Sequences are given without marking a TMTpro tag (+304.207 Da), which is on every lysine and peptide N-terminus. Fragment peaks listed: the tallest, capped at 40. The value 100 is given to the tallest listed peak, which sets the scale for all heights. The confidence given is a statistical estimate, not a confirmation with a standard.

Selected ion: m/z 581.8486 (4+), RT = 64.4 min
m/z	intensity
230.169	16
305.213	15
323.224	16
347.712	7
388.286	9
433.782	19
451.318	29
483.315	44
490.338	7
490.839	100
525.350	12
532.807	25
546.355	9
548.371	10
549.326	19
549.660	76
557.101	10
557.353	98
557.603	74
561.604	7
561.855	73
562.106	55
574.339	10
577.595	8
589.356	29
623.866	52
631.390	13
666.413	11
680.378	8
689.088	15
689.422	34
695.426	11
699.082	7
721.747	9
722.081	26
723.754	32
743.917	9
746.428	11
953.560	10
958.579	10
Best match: KEVPDS[Phospho]PKK
Certainty: 0.99
Monoisotopic mass: 2323.3659 Da
Bonds covered: 5 of 8
Observed mass: 2323.365 Da
Order not fixed by the main ion series: K1-E2, P4-D5, P7-K8
Matched peaks: 305.213 [cleaved tag] | 433.782 [b(2)++] | 451.318 [y(1)+] | 483.315 [b(3)++] | 490.839 [y(3)++] | 525.350 [y(4)-H3PO4++] | 557.353 [prec-H3PO4++++] | 557.603 [prec-H3PO4++++ iso1] | 574.339 [y(4)++] | 577.595 [prec-NH3++++] | 589.356 [b(5)++] | 623.866 [b(6)-H3PO4++] | 631.390 [y(6)-H3PO4++] | 680.378 [y(6)++]

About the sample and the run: Sample conditions: fraction: 1. Peptides were produced with trypsin as the protease. For these spectra the fragmentation method was HCD.